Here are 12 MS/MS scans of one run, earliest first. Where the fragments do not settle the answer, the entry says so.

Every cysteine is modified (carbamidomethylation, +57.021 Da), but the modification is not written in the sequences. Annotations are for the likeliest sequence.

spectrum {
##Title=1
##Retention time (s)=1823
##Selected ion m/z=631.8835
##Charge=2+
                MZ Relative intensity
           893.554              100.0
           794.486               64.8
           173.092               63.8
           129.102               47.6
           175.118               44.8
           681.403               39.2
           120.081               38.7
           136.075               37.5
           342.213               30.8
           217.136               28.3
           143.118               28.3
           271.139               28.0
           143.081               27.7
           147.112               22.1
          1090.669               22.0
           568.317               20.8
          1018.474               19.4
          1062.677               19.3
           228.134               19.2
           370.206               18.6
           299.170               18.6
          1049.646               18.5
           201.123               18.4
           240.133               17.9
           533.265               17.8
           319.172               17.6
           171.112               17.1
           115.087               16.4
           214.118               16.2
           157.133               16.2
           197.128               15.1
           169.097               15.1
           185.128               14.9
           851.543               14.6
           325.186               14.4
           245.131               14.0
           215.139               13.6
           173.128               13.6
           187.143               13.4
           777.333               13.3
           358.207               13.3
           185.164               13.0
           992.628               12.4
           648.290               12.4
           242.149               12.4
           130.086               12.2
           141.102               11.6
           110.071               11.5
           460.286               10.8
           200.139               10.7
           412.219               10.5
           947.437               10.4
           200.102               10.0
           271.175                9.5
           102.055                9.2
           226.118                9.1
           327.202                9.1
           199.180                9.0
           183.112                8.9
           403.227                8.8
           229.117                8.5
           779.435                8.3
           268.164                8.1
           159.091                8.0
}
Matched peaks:
ion	m/z
y2 +PG	173.09
y5 +PAA	412.22
y6 +R	568.32
y7 +L	681.40
y8 +L	794.49
y9 +V	893.55
y10 +V	992.63
y11 +G	1049.65
b2 +AA	143.08
b3 +A	214.12
b4 +G	271.14
b5 +V	370.21
b9	851.54
b12 +PAA	1090.67
y3-H2O	226.12
a2	115.09
a5	342.21
a12	1062.68
int AAG	200.10
int AGV	228.13
int PAA	240.13
int AAGV	299.17
int AGVV	327.20
Proposed peptide: AAAGVVLLRPAAPG
Match confidence: 99%
Elemental formula: C57H99N17O15 | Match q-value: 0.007 | Measured neutral mass: 1261.752 Da

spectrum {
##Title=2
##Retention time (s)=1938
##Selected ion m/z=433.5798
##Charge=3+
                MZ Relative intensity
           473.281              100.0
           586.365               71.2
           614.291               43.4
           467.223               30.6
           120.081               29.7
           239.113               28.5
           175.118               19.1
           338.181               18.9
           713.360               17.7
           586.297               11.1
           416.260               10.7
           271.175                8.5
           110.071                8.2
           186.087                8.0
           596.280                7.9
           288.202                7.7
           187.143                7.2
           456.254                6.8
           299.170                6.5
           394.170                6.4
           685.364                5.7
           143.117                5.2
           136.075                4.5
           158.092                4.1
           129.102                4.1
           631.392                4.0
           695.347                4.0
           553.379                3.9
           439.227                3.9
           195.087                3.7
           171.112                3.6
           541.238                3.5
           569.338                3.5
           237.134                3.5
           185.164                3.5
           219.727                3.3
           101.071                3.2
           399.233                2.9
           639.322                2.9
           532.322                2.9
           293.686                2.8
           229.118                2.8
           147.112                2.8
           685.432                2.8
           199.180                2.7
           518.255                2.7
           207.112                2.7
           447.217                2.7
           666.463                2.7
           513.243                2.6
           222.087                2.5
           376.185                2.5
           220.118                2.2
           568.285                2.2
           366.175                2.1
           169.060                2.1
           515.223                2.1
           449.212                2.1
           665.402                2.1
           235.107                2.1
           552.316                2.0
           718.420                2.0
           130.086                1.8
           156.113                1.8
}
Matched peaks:
ion	m/z
y1 +R	175.12
y2 +I	288.20
y3 +Q	416.26
y4 +G	473.28
y5 +L	586.37
y5^2	293.69
y6 +V	685.43
b2 +TH	239.11
b3 +V	338.18
b4 +E	467.22
b5 +F	614.29
b6 +V	713.36
y1-NH3	158.09
y2-NH3	271.18
y3-NH3	399.23
y4-NH3	456.25
y5-NH3	569.34
b4-H2O	449.21
b5-H2O	596.28
b6-H2O	695.35
a4	439.23
a5	586.30
a6	685.36
int LG-CO	143.12
int LG	171.11
int GQ	186.09
int VE	229.12
int HV	237.13
int LGQ	299.17
int HVE	366.18
int VEF	376.19
int HVEF	513.24
immonium Q	101.07
immonium H	110.07
immonium F	120.08
Proposed peptide: THVEFVLGQIR
Match confidence: 99%
Elemental formula: C59H95N17O16 | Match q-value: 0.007 | Measured neutral mass: 1297.718 Da

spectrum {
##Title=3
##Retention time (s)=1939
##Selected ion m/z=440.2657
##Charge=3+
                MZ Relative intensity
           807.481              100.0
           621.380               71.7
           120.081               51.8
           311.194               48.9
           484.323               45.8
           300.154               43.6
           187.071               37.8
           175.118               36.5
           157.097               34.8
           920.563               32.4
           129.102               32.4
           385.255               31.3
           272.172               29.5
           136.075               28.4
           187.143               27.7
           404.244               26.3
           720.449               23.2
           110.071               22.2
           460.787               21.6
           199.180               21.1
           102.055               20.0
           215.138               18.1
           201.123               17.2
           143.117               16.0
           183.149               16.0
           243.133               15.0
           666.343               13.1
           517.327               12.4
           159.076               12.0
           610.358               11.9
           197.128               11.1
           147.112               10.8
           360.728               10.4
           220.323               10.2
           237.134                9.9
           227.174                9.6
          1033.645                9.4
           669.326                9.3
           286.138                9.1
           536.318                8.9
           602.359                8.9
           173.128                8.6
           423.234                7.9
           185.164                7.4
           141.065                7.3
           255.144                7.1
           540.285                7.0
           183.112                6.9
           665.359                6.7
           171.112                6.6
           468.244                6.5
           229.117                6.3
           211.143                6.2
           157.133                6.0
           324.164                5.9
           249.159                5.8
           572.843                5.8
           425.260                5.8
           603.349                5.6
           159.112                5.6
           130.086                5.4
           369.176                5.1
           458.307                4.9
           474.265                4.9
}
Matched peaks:
ion	m/z
y1 +R	175.12
y2 +P	272.17
y3 +I	385.26
y4 +V	484.32
y5 +H	621.38
y5^2	311.19
y6 +V	720.45
y6^2	360.73
y7 +S	807.48
y7^2	404.24
y8 +L	920.56
y8^2	460.79
y9 +L	1033.65
y9^2	517.33
y11^2 +GE	610.36
b2 +VG	157.10
b3 +E	286.14
b11^2	572.84
y2-NH3	255.14
a2	129.10
int GE-CO	159.08
int LS-CO	173.13
int LS-H2O	183.11
int IP-CO	183.15
int GE	187.07
int LL-CO	199.18
int LS	201.12
int IP	211.14
int EL-CO	215.14
int LL	227.17
int VH	237.13
int EL	243.13
int GEL	300.15
int SVH	324.16
int SVHV	423.23
immonium E	102.06
immonium H	110.07
Proposed peptide: VGELLSVHVIPR
Match confidence: 99%
Elemental formula: C60H103N17O16 | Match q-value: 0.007 | Measured neutral mass: 1317.775 Da

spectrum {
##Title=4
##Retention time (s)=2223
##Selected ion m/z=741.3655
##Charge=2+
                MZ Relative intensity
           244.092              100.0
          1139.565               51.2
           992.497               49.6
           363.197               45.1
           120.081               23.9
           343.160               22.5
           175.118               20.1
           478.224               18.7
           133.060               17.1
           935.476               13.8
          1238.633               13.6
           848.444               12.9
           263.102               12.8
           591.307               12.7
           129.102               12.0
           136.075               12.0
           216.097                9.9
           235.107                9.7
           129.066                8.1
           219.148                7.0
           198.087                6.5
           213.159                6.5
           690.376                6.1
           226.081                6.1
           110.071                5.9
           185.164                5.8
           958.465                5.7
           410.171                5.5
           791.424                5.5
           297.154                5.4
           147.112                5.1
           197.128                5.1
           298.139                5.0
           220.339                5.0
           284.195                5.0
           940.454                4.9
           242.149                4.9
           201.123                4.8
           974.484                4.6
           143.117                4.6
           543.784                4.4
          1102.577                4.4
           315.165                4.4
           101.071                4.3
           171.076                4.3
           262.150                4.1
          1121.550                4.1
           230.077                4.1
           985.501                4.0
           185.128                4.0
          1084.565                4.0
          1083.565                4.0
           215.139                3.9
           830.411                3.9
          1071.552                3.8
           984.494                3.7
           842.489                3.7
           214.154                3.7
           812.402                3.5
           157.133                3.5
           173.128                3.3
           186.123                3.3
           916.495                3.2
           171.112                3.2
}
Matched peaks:
ion	m/z
y1 +R	175.12
y2 +S	262.15
y3 +T	363.20
y4 +D	478.22
y5 +L	591.31
y6 +V	690.38
y7 +T	791.42
y8 +G	848.44
y9 +S	935.48
y10 +G	992.50
y11 +F	1139.57
y12 +V	1238.63
b2 +N[+0.9840]Q	244.09
b3 +V	343.16
y10-H2O	974.48
y11-H2O	1121.55
b2-H2O	226.08
a2	216.10
a3	315.17
int TV-CO	173.13
int VL-CO	185.16
int TV	201.12
int VL	213.16
immonium Q	101.07
immonium F	120.08
Proposed peptide: N[+0.9840]QVFGSGTVLDTSR
Match confidence: 55%
Alternative assignments: NQ[+0.9840]VFGSGTVLDTSR, probability 45%
Localization is not certain.
Measured neutral mass: 1480.716 Da

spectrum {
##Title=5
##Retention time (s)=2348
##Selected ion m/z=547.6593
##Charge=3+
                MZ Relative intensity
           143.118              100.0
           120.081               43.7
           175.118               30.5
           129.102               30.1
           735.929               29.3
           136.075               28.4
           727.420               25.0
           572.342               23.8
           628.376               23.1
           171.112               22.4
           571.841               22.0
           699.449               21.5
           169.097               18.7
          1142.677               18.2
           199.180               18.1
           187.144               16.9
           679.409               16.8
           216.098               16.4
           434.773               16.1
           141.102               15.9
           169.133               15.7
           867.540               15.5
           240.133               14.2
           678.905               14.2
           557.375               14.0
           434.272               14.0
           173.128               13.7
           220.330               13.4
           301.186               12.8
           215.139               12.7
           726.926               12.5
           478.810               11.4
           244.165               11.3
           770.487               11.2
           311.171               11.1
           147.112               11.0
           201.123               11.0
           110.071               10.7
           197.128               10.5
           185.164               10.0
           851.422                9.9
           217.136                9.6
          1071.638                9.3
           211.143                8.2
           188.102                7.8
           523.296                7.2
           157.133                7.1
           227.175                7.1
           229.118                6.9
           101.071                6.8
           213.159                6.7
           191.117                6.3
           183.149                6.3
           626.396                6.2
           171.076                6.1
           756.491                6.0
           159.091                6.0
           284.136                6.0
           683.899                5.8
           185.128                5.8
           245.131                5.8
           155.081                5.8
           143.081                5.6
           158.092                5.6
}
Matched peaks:
ion	m/z
y1 +K	147.11
y2 +P	244.17
y3 +G	301.19
y7	756.49
y9^2 +TV	478.81
y10 +D	1071.64
y11 +A	1142.68
y11^2	571.84
y12^2 +L	628.38
y13^2 +T	678.91
y14^2 +N	735.93
b2 +GL	171.11
y1-H2O	129.10
y14-H2O^2	726.93
y14-NH3^2	727.42
a2	143.12
y11^2 13C	572.34
y13^2 13C	679.41
Proposed peptide: GLNTLADTVK[+14.0157]VTLGPK
Match confidence: 85%
Elemental formula: C73H129N19O23 | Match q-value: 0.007 | Measured neutral mass: 1639.956 Da

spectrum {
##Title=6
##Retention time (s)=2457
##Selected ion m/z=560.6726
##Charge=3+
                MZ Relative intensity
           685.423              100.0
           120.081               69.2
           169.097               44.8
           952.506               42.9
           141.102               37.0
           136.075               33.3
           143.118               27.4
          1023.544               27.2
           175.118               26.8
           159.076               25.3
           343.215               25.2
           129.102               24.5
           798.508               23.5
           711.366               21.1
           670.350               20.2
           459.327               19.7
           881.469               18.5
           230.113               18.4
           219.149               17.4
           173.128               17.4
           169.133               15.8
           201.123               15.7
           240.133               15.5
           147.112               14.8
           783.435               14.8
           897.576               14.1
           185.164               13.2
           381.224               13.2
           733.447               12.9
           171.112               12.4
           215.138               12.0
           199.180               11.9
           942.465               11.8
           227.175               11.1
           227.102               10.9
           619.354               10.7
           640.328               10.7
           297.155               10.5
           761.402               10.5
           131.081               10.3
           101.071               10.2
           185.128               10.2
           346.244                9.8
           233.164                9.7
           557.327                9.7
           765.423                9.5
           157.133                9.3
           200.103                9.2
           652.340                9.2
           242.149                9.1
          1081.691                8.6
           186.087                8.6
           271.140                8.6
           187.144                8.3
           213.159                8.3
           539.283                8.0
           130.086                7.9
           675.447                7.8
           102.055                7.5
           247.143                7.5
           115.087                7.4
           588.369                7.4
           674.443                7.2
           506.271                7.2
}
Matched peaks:
ion	m/z
y1 +K	147.11
y3 +K[+14.0157]G	346.24
y4 +L	459.33
y5 +E	588.37
y6 +P	685.42
y6^2	343.22
y7 +I	798.51
y8 +V	897.58
y10 +AL	1081.69
b2 +TG	159.08
b3 +A	230.11
b8	670.35
b9 +L	783.44
y1-H2O	129.10
y1-NH3	130.09
b8-H2O	652.34
b9-H2O	765.42
a2	131.08
int GAA	200.10
int AVA	242.15
int AAQ	271.14
immonium Q	101.07
immonium E	102.06
Proposed peptide: TGAAQAVALVIPELK[+14.0157]GK
Match confidence: 45%
Alternative assignments: TGAAQAVALVLPELK[+14.0157]GK, probability 45%
These differ only by I and L, which have the same mass.
Measured neutral mass: 1678.996 Da

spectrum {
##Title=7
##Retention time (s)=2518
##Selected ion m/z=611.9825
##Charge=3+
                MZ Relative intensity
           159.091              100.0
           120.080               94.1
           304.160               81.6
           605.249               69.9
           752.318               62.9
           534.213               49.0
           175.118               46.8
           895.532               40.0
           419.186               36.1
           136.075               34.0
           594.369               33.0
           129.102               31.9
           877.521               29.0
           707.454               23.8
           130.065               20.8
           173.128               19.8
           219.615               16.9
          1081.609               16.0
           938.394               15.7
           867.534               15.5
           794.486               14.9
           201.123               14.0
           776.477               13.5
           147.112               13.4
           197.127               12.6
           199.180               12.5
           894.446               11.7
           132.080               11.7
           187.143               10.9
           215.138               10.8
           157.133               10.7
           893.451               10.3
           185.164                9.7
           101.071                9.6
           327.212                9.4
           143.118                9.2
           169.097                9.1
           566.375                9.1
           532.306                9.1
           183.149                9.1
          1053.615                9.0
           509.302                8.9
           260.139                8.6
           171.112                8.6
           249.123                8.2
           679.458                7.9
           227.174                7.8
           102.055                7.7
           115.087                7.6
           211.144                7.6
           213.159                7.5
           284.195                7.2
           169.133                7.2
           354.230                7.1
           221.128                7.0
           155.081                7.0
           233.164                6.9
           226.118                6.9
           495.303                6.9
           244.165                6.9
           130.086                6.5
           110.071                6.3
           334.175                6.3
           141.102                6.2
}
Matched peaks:
ion	m/z
y1 +R	175.12
y2 +E	304.16
y3 +D	419.19
y4 +D	534.21
y5 +A	605.25
y6 +F	752.32
y7 +W	938.39
b2 +LG	171.11
b3 +R	327.21
b5 +PA	495.30
b6 +V	594.37
b7 +L	707.45
b7^2	354.23
b8 +S	794.49
b9 +T	895.53
b10 +W	1081.61
b8-H2O	776.48
b9-H2O	877.52
b10-H2O^2	532.31
a2	143.12
a6	566.38
a7	679.46
a9	867.53
a10	1053.62
int PA-CO	141.10
int PA	169.10
int LS-CO	173.13
int VL-CO	185.16
int LS	201.12
int VL	213.16
int AVL	284.20
immonium E	102.06
immonium F	120.08
immonium W	159.09
Proposed peptide: LGRPAVLSTWFADDER picked at isotope +1
Match confidence: 99%
Elemental formula: C82H125N23O25 | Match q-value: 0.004 | Measured neutral mass: 1832.926 Da (M+1 peak)

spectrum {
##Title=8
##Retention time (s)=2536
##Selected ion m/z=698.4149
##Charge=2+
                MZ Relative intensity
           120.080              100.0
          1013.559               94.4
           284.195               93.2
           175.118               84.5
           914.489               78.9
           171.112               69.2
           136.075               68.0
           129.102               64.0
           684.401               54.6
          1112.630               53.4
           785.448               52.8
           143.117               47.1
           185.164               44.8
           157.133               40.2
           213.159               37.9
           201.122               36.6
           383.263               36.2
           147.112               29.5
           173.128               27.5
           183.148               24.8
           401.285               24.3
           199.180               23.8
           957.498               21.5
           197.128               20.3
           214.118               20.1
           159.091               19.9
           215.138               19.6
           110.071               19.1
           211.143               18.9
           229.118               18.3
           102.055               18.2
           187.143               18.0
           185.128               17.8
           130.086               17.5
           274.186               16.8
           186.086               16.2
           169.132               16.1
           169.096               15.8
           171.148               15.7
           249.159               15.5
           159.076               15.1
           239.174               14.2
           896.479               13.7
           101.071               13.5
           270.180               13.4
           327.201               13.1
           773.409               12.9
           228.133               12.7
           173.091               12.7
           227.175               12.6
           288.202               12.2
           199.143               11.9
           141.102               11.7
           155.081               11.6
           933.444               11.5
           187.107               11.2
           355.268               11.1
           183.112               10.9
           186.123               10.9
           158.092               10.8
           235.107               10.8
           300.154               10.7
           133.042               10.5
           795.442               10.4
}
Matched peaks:
ion	m/z
y1 +R	175.12
y2 +V	274.19
y6	684.40
y7 +T	785.45
y8 +E	914.49
y9 +V	1013.56
y10 +V	1112.63
b2 +AV	171.11
b3 +I	284.20
b4 +V	383.26
y1-NH3	158.09
y8-H2O	896.48
a2	143.12
a4	355.27
immonium E	102.06
Proposed peptide: AVIVVETPAD[+14.0157]IVR
Match confidence: 85%
Elemental formula: C63H110N16O19 | Measured neutral mass: 1394.815 Da

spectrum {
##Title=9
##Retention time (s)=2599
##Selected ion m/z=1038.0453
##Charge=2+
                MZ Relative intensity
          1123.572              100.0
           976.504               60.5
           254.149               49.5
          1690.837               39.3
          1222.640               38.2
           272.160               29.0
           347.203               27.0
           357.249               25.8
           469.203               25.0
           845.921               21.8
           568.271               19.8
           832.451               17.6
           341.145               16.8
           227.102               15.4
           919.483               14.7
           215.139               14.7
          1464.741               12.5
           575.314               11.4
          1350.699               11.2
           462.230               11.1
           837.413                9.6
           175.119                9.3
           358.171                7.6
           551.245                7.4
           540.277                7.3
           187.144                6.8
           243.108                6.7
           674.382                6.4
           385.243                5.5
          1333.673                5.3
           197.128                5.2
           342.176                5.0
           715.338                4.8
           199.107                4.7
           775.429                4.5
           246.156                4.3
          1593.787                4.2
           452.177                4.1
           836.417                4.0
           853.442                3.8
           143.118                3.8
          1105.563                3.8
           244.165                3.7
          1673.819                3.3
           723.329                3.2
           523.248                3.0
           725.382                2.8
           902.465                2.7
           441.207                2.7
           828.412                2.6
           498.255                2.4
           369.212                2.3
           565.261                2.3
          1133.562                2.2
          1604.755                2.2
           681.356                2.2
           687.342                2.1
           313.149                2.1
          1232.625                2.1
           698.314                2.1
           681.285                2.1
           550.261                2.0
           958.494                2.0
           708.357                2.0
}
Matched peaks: no assignments
Proposed peptide: no reliable match
Measured neutral mass: 2074.076 Da

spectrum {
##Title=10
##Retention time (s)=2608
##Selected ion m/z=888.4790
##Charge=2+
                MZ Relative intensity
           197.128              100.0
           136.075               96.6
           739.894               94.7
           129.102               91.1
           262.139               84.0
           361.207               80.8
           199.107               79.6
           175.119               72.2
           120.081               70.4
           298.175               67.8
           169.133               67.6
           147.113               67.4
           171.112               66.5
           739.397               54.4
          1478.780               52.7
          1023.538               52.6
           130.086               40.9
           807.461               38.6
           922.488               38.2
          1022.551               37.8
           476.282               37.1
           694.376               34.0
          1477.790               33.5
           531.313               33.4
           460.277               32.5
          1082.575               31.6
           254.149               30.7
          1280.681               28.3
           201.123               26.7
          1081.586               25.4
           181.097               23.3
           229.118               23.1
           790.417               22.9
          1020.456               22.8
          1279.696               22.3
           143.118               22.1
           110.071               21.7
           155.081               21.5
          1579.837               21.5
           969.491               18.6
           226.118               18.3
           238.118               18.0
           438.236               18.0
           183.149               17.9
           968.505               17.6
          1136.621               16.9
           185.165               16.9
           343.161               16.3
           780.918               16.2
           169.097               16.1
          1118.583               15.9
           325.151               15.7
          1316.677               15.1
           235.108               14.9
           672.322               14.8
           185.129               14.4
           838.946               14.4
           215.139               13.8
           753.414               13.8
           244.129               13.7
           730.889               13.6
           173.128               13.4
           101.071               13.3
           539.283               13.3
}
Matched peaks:
ion	m/z
y1 +K	147.11
y2 +D	262.14
y3 +V	361.21
y4 +V	460.28
y5 +A	531.31
y6 +Y	694.38
y7 +L	807.46
y8 +N[+0.9840]	922.49
y9 +T	1023.54
y10 +L	1136.62
y12 +GS	1280.68
y14 +PT	1478.78
y14^2	739.89
y15 +T	1579.84
y15^2	790.42
y16^2 +P	838.95
b2 +VP	197.13
b3 +T	298.18
b8	753.41
b10 +TN[+0.9840]	969.49
b11 +L	1082.58
b13 +YA	1316.68
y1-H2O	129.10
y1-NH3	130.09
y2-H2O	244.13
y14-H2O^2	730.89
a2	169.13
int AV-CO	143.12
int AV	171.11
int SL-CO	173.13
int PT-H2O	181.10
int PT	199.11
int SL	201.12
int LT	215.14
int N[+0.9840]L	229.12
int YA	235.11
int PTGS	343.16
immonium Y	136.08
Proposed peptide: VPTPTGSLTN[+0.9840]LYAVVDK
Match confidence: 99%
Elemental formula: C80H130N18O27 | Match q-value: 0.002 | Measured neutral mass: 1774.943 Da

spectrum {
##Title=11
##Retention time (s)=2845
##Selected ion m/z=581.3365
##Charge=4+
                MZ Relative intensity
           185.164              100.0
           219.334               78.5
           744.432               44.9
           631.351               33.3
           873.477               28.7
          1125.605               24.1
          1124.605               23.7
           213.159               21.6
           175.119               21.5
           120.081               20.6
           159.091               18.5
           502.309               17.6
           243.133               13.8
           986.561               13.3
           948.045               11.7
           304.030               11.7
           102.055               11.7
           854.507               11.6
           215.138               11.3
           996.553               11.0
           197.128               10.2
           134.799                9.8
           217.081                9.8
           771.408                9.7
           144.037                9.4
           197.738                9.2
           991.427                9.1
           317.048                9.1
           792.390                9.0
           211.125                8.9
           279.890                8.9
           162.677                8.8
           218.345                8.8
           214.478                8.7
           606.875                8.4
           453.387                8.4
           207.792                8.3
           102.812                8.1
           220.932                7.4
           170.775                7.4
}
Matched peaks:
ion	m/z
y1 +R	175.12
y4 +QAK	502.31
y5 +E	631.35
y5^3	211.13
y6 +I	744.43
y7 +E	873.48
y8 +I	986.56
y14^2	854.51
b2 +LV	213.16
a2	185.16
int LE-CO	215.14
int LE	243.13
immonium E	102.06
immonium W	159.09
Proposed peptide: LVDVWLRPLLEIEIEQAKR picked at isotope +2
Match confidence: 90%
Elemental formula: C107H178N28O29 | Measured neutral mass: 2321.317 Da (M+2 peak)

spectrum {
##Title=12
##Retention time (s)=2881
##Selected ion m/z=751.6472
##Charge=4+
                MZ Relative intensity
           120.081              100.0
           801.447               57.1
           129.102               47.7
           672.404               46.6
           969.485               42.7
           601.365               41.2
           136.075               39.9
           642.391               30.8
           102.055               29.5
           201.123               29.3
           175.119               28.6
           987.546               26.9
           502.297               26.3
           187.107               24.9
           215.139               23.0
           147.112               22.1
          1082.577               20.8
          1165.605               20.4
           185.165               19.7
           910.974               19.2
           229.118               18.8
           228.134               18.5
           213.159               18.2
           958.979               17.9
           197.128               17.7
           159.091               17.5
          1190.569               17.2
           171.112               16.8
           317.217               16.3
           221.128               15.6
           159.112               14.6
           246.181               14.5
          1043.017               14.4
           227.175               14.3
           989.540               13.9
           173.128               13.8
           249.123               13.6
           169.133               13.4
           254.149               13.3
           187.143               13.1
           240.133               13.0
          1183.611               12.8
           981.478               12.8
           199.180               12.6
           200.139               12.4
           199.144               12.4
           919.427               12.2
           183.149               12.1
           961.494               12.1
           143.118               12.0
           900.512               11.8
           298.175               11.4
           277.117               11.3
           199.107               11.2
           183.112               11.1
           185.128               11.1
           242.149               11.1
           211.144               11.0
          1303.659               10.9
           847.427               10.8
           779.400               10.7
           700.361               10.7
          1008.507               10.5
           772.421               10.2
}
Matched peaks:
ion	m/z
y1 +K	147.11
y2 +V	246.18
y3 +A	317.22
y3^2	159.11
y5 +NA	502.30
y6 +V	601.37
y7 +A	672.40
y8 +E	801.45
y9 +V	900.51
y10 +S	987.55
y15^2	772.42
b2 +VP	197.13
b3 +T	298.18
b10	969.49
b11 +L	1082.58
b12 +T	1183.61
b18^2	958.98
b19^2 +V	1008.51
y1-H2O	129.10
b12-H2O	1165.61
b20-H2O^2	1043.02
a2	169.13
int AV-CO	143.12
int AV	171.11
int SL-CO	173.13
int SL-H2O	183.11
int VS	187.11
int LT-CO	187.14
int PT	199.11
int SL	201.12
int LT	215.14
int TF-CO	221.13
int DL	229.12
int AAV	242.15
int TF	249.12
int FQ[+0.9840]	277.12
immonium E	102.06
immonium F	120.08
Proposed peptide: VPTPTGSLTDLTFQ[+0.9840]AEKEVSVEAVNAAVK picked at isotope +1
Match confidence: 90%
Elemental formula: C132H216N32O47 | Measured neutral mass: 3002.560 Da (M+1 peak)

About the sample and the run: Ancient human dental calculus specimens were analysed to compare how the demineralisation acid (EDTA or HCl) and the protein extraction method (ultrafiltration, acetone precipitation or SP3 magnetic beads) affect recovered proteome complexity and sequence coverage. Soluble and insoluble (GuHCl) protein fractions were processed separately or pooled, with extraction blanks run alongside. Calculus prewashed and demineralised in EDTA or HCl; pellet extracted with GuHCl; soluble/insoluble fractions processed by 3 kDa ultrafiltration, acetone precipitation or SP3 beads; reduced, alkylated, trypsin digested, C18 zip-tip desalted; LC-MS/MS on Orbitrap Elite or Q Exactive. Conditions of this sample: organism: Homo sapiens; material: ancient dental calculus; protein fraction: insoluble (GuHCl). Digestion was done with trypsin.